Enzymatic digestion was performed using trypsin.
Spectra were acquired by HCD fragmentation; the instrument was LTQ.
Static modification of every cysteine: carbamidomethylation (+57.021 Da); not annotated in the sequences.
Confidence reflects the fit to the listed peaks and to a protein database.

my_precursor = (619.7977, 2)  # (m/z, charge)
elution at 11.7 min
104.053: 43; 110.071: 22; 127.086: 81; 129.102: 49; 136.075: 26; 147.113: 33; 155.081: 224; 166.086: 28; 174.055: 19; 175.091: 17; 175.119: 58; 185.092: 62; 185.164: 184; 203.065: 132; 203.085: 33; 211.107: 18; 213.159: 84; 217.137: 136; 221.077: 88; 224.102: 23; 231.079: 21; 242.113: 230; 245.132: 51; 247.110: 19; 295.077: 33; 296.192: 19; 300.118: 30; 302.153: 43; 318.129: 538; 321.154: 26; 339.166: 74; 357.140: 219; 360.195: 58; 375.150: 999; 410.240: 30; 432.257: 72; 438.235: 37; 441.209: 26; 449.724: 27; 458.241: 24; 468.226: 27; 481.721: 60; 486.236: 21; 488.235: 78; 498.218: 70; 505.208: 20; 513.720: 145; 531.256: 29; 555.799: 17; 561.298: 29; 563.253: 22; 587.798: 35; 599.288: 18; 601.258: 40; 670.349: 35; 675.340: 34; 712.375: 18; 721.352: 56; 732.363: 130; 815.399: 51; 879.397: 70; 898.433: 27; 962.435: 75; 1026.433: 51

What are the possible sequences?
LVM[Oxidation]M[Oxidation]GNEGSLR (confidence 0.99)

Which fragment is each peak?
185.16 a2
513.72 y9^2
732.36 y7
213.16 b2
962.44 y9-CH4SO
432.26 y4
879.40 y8
481.72 y9-CH4SO^2
360.20 b3
175.12 y1
815.40 y8-CH4SO
1026.43 y9
104.05 immonium M
587.80 prec-CH4SO^2
675.34 y6
531.26 y10-CH4SO^2
561.30 y5
563.25 y10^2
505.21 y9-NH3^2

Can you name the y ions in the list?
y1, y4, y5, y6, y7, y8, y9 and y10.

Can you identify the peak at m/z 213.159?
At m/z 213.159 the ion is b2, which denotes the first 2 residues (LV), charge 1+.

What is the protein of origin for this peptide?
F28J7.36 protein (F28J7.36, Q9SGI2), residues 32 to 42; it is shared, with other genes numbering 3.

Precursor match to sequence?
The error is +1.1 ppm relative to the theoretical m/z of 619.7970.